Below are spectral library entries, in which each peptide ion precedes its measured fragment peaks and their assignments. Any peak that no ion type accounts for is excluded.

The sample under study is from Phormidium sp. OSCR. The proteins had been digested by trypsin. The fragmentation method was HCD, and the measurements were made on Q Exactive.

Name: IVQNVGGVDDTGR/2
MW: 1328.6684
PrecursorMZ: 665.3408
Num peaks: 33
101.071 193 Imm-Q
158.092 24 y1-NH3
175.119 137 y1
185.165 325 a2
186.123 22 int NV-CO
213.159 162 b2
214.117 19 int NV
215.115 19 y2-NH3
228.134 103 int VQ
232.140 108 y2
243.108 184 int QN
333.187 207 y3
341.217 138 b3
342.176 140 int VQN
438.232 69 b4-NH3
441.242 44 int VQNV
448.213 105 y4
455.260 98 b4
526.331 25 a5
537.298 23 b5-NH3
550.259 164 y11-H2O++
554.332 85 b5
563.241 132 y5
662.307 60 y6
719.328 155 y7
758.341 15 y8-H2O
759.321 19 y8-NH3
776.351 999 y8
875.418 192 y9
972.439 18 y10-NH3
989.462 238 y10
1100.498 79 y11-NH3
1117.516 92 y11
How sure: very strong